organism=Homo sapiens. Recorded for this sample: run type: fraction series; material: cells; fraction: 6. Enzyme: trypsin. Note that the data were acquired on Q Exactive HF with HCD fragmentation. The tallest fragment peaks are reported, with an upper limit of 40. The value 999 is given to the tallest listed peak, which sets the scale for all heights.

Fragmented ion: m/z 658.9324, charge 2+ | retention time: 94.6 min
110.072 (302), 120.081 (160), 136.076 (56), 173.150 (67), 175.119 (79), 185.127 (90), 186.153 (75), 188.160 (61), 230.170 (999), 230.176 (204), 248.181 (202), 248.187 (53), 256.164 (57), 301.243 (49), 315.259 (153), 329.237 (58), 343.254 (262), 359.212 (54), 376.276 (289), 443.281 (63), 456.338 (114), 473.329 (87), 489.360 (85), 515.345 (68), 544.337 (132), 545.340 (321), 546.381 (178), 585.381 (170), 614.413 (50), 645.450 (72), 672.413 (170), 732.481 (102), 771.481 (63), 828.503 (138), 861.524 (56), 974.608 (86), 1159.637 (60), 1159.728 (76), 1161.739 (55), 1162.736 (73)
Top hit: (tmt)-LLESVGLK(tmt) (prob. 0.90)
Monoisotopic mass: 1315.8481 Da
Bond coverage: 7 of 7
Residues whose order the peaks leave open: none
Peak labels: [(230.17, "tag ion"), (315.26, "a1"), (343.25, "b1"), (376.28, "y1"), (456.34, "b2"), (489.36, "y2"), (546.38, "y3"), (585.38, "b3"), (645.45, "y4"), (672.41, "b4"), (732.48, "y5"), (771.48, "b5"), (828.50, "b6"), (861.52, "y6"), (974.61, "y7")]